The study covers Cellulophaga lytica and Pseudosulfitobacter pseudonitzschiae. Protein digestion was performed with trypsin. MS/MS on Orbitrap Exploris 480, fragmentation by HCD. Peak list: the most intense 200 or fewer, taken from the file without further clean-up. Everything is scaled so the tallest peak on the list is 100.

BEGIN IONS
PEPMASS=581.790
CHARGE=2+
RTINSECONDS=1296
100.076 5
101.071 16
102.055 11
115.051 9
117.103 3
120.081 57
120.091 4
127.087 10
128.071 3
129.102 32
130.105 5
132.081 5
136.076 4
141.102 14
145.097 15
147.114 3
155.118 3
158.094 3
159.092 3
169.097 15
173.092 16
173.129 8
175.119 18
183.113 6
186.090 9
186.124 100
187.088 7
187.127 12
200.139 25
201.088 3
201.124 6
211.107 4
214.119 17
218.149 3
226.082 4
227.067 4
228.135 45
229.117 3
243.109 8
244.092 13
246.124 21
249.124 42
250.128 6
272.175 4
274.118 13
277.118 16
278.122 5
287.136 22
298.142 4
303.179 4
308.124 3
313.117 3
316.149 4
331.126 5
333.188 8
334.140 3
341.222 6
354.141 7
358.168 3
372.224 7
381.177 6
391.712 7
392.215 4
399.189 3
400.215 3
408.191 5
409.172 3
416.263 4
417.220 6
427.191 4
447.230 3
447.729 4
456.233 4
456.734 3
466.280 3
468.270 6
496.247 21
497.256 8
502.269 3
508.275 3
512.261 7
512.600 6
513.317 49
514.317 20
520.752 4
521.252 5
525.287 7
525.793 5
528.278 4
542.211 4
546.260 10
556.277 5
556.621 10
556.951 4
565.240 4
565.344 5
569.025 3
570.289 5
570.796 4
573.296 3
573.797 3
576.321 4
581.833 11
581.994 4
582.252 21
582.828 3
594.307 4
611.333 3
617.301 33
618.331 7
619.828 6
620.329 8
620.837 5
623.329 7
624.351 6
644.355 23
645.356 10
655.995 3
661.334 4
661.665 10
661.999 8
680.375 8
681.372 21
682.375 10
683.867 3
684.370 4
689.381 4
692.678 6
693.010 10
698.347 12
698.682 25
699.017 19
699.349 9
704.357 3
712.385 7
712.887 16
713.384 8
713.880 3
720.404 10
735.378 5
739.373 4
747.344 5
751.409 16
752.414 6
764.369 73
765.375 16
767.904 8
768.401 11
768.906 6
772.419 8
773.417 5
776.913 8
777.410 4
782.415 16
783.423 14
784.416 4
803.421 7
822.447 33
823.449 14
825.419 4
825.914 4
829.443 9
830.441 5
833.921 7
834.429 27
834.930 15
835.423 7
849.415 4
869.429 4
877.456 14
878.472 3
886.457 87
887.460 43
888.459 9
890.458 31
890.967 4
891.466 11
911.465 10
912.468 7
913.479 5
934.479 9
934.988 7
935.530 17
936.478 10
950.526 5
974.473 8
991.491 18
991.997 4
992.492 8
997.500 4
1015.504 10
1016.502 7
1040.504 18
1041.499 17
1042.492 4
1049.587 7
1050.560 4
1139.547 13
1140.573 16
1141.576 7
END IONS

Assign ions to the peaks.
y1 +R 175.119
y2 +Q 303.179
y3 +L 416.263
y4 +P 513.317
y5 +M 644.355
y6 +Q 772.419
y7 +G 829.443
y8 +G 886.457
y9 +E 1015.504
b2 +FE 277.118
b3 +G 334.140
y1-NH3 158.094
y8-NH3 869.429
y9-H2O 997.500
a2 249.124
internal EGG-H2O 226.082
internal GGQ 243.109
internal EGG 244.092
imm. Q 101.071
imm. E 102.055
imm. F 120.081
a2+i 250.128
b2+i 278.122
y4+i 514.317
y5+i 645.356
y6+i 773.417
y7+i 830.441
y8+i 887.460
y8+2i 888.459
y9+i 1016.502

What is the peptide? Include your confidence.
FEGGQMPLQR
Confidence in the match: confident, 99%

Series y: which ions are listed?
y1, y2, y3, y4, y5, y6, y7, y8 and y9.